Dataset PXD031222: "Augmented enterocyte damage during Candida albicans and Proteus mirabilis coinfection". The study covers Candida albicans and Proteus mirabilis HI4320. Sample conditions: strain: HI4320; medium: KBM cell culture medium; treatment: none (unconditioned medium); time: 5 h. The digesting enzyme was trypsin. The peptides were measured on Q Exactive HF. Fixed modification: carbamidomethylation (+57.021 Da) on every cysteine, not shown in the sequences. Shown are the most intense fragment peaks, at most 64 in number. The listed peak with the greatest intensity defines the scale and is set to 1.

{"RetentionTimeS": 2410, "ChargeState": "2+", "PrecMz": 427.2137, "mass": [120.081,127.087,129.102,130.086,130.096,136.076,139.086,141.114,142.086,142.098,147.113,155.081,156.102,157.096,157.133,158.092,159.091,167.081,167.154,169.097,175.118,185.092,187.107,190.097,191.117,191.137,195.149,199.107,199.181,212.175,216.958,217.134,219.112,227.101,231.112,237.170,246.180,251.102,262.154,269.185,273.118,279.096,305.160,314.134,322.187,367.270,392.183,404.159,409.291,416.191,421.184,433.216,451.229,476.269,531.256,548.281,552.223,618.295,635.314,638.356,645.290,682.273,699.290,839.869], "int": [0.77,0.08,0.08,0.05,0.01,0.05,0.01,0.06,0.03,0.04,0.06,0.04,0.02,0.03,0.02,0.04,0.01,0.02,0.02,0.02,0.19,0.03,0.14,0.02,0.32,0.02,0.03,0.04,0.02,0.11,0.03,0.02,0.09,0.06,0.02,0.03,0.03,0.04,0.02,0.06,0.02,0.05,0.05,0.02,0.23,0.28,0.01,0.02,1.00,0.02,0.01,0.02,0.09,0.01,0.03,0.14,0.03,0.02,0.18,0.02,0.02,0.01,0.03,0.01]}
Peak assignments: 175.118 -> y1 +R, 322.187 -> y2 +F, 451.229 -> y3 +E, 548.281 -> y4 +P, 635.314 -> y5 +S, 219.112 -> b2 +AF, 158.092 -> y1-NH3, 305.160 -> y2-NH3, 433.216 -> y3-H2O, 531.256 -> y4-NH3, 191.117 -> a2, 157.096 -> internal SP-CO, 167.081 -> internal SP-H2O, 185.092 -> internal SP, 199.107 -> internal PE-CO, 227.101 -> internal PE, 314.134 -> internal SPE, 120.081 -> immonium F
Assignment: AFSPEFR
Assignment confidence: 99%
Molecular formula: C40H56N10O11 | Monoisotopic mass: 852.4130 Da | Precursor error: -0.2 ppm | Matched intensity: 46% | Cleavages seen: 5 of 6 | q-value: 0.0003 | Protein: ATP-dependent Clp protease ATP-binding subunit (clpA, B4EV83) | Organism: Proteus mirabilis | Measured neutral mass: 852.413 Da | Order not fixed by the main ion series: A1-F2